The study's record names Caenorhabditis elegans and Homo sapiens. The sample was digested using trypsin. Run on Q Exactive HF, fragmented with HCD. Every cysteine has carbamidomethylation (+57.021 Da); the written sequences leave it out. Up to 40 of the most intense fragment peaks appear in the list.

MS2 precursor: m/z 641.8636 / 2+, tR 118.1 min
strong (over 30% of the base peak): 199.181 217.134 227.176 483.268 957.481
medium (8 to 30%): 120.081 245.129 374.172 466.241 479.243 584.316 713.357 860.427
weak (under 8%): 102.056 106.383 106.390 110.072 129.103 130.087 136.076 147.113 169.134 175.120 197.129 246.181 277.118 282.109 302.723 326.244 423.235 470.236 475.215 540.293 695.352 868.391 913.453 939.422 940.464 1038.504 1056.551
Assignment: ILVPFETPPNR
Certainty: very strong, 99%
Mods: none; Precursor mass error: +3.5 ppm; Share of listed intensity explained: 87%; Bond coverage: 7 of 10; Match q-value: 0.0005; Protein: Transmembrane protein 98 (CELE_K10C3.4, O45665); Observed mass: 1281.713 Da; Residues the ladder does not order: P8-N10
Annotated peaks: 175.120 = y1 +R, 483.268 = y4 +PPN, 584.316 = y5 +T, 713.357 = y6 +E, 860.427 = y7 +F, 957.481 = y8 +P, 479.243 = y8++, 1056.551 = y9 +V, 227.176 = b2 +IL, 326.244 = b3 +V, 466.241 = y4-NH3, 695.352 = y6-H2O, 470.236 = y8-H2O++, 199.181 = a2, 169.134 = int. VP-CO, 197.129 = int. VP, 217.134 = int. PF-CO, 245.129 = int. PF, 277.118 = int. FE, 374.172 = int. PFE, 102.056 = imm E, 120.081 = imm F